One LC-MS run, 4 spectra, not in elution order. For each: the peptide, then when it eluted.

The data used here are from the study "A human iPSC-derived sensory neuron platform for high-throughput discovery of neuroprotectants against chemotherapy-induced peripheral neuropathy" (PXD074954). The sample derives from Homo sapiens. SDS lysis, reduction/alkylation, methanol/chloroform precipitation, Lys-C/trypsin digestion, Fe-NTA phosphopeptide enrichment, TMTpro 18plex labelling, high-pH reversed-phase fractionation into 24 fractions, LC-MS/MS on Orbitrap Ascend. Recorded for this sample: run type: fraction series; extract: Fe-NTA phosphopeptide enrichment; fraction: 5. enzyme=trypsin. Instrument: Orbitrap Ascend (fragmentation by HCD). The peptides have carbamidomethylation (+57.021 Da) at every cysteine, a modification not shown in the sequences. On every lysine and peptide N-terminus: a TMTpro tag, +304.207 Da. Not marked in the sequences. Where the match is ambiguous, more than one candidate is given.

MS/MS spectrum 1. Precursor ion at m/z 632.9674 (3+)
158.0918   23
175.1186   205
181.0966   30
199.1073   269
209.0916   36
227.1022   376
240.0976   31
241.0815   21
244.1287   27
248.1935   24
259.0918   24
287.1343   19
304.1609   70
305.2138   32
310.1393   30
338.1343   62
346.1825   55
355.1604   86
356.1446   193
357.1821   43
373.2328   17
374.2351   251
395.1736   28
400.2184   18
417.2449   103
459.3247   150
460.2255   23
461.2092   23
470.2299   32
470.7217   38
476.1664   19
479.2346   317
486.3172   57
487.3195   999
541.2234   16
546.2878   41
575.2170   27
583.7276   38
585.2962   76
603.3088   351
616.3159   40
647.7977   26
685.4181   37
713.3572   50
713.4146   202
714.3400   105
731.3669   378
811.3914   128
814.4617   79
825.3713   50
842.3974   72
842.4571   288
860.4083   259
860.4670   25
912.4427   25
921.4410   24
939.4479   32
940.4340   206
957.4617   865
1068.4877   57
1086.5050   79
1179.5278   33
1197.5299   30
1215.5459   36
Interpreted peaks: y(1) +R at 175.1186 | y(2) +E at 304.1609 | y(3) +L at 417.2449 | y(4) +E at 546.2878 | y(5) +G at 603.3088 | y(6) +Q at 731.3669 | y(7) +E at 860.4083 | y(8) +P at 957.4617 | y(8) 2+ at 479.2346 | y(9) +E at 1086.5050 | y(10) +E at 1215.5459 | b(2) +S[+79.9663]I at 585.2962 | b(4) +PE at 811.3914 | b(5) +E at 940.4340 | y(1)-NH3 at 158.0918 | y(2)-NH3 at 287.1343 | y(3)-NH3 at 400.2184 | y(6)-NH3 at 714.3400 | y(6)-H2O 2+ at 357.1821 | y(7)-H2O at 842.3974 | y(8)-H2O at 939.4479 | y(8)-H2O 2+ at 470.2299 | y(8)-NH3 2+ at 470.7217 | y(9)-H2O at 1068.4877 | y(10)-H2O at 1197.5299 | y(11)-H2O 2+ at 647.7977 | b(2)-H3PO4 at 487.3195 | b(4)-H3PO4 at 713.4146 | b(5)-H3PO4 at 842.4571 | a(5) at 912.4427 | int. PE-CO at 199.1073 | int. PE-H2O at 209.0916 | int. PE at 227.1022 | int. EE-H2O at 241.0815 | int. EE at 259.0918 | int. PEE-H2O at 338.1343 | int. PEQ at 355.1604 | int. PEE at 356.1446 | int. PEQGE at 541.2234 | whole tag at 305.2138
Ranking:
* S[+79.9663]IPEEPEQGELER (prob. 0.99)
tR = 40.9 min

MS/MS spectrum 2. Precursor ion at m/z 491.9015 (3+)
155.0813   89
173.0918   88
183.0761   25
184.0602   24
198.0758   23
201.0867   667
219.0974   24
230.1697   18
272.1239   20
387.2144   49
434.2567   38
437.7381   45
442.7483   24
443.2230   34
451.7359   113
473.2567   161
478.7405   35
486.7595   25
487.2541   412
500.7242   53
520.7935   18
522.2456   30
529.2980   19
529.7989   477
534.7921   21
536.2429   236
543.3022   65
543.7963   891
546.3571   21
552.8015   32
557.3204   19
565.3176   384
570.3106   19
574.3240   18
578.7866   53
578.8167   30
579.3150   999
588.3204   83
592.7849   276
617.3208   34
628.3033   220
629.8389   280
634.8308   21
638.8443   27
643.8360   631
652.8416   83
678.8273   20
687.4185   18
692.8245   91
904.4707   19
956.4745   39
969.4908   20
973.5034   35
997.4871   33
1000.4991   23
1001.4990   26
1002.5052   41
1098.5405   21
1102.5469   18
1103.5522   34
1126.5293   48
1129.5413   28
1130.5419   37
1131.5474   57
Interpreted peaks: y(2) +EA at 219.0974 | b(1) +E at 434.2567 | b(5) 2+ at 500.7242 | b(6) 2+ +A at 536.2429 | b(7) 2+ +L at 592.7849 | b(8) 2+ +A at 628.3033 | b(9) 2+ +E at 692.8245 | y(2)-H2O at 201.0867 | y(3)-H2O at 272.1239 | b(3)-H3PO4 at 617.3208 | b(4)-H3PO4 2+ at 387.2144 | b(5)-H3PO4 2+ at 451.7359 | b(6)-H3PO4 at 973.5034 | b(6)-H3PO4 2+ at 487.2541 | b(7)-H3PO4 2+ at 543.7963 | b(8)-H3PO4 2+ at 579.3150 | b(9)-H3PO4 2+ at 643.8360
Ranking:
* ENS[+79.9663]REALAEA (prob. 0.99)
tR = 34.2 min

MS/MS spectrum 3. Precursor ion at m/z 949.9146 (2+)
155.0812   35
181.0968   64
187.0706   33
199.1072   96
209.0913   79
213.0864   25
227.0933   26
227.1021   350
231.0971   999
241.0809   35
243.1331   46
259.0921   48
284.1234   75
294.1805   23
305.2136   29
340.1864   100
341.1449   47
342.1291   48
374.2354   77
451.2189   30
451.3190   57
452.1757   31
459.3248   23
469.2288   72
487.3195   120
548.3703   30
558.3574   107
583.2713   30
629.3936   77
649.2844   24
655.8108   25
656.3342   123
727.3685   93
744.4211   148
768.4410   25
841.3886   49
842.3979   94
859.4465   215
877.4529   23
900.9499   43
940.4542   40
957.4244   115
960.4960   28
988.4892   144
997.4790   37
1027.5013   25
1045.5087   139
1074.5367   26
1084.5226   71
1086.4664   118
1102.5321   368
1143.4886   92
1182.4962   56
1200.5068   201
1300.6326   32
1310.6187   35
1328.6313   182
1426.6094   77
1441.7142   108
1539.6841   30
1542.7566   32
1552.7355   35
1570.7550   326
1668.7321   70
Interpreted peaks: y(2) +PD at 231.0971 | b(3) +S[+79.9663]LA at 656.3342 | b(4) +A at 727.3685 | b(5) +D at 842.3979 | b(6) +D at 957.4244 | b(7) +E at 1086.4664 | b(8) +G at 1143.4886 | b(9) +G at 1200.5068 | b(11) +PE at 1426.6094 | b(12) +L at 1539.6841 | b(13) +E at 1668.7321 | y(2)-H2O at 213.0864 | y(3)-H2O at 342.1291 | b(2)-H3PO4 at 487.3195 | b(3)-H3PO4 at 558.3574 | b(4)-H3PO4 at 629.3936 | b(5)-H3PO4 at 744.4211 | b(6)-H3PO4 at 859.4465 | b(7)-H3PO4 at 988.4892 | b(8)-H3PO4 at 1045.5087 | b(9)-H3PO4 at 1102.5321 | b(9)-H2O at 1182.4962 | b(11)-H3PO4 at 1328.6313 | b(12)-H3PO4 at 1441.7142 | b(13)-H3PO4 at 1570.7550 | int. GP at 155.0812 | int. AD at 187.0706 | int. PE-CO at 199.1072 | int. PE-H2O at 209.0913 | int. PE at 227.1021 | int. EL at 243.1331 | int. GPE at 284.1234 | int. PEL at 340.1864 | int. EGGP at 341.1449 | int. PELE at 469.2288 | whole tag at 305.2136
Ranking:
* S[+79.9663]LAADDEGGPELEPD (prob. 0.99)
tR = 45.8 min

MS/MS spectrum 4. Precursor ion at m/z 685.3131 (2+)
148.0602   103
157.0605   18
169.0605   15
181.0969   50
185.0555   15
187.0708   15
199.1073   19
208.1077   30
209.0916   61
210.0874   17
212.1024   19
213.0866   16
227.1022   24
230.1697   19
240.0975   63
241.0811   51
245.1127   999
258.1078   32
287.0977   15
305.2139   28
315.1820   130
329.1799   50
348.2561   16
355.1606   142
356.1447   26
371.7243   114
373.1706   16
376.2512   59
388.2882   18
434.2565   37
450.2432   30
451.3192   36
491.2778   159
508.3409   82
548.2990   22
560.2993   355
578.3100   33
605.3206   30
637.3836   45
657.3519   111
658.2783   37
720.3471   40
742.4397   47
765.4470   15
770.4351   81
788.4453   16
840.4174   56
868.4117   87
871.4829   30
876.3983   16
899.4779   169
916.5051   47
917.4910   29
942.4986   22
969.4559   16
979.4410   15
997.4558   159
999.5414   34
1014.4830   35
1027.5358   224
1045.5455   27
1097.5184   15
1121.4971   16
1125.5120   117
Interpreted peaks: y(1) +E at 148.0602 | y(2) +P at 245.1127 | y(3) +Q at 373.1706 | b(1) +A at 376.2512 | b(2) +D at 491.2778 | b(3) +S[+79.9663] at 658.2783 | b(5) +PL at 868.4117 | b(6) +E at 997.4558 | b(7) +Q at 1125.5120 | y(2)-H2O at 227.1022 | y(3)-H2O at 355.1606 | y(3)-NH3 at 356.1447 | b(3)-H3PO4 at 560.2993 | b(4)-H3PO4 at 657.3519 | b(5)-H3PO4 at 770.4351 | b(6)-H3PO4 at 899.4779 | b(6)-H2O at 979.4410 | b(7)-H3PO4 at 1027.5358 | a(1) at 348.2561 | a(5) at 840.4174 | a(6) at 969.4559 | a(7) at 1097.5184 | int. EQ-H2O at 240.0975 | int. EQ at 258.1078 | whole tag at 305.2139
Ranking:
* ADS[+79.9663]PLEQPE (prob. 0.99)
tR = 36.6 min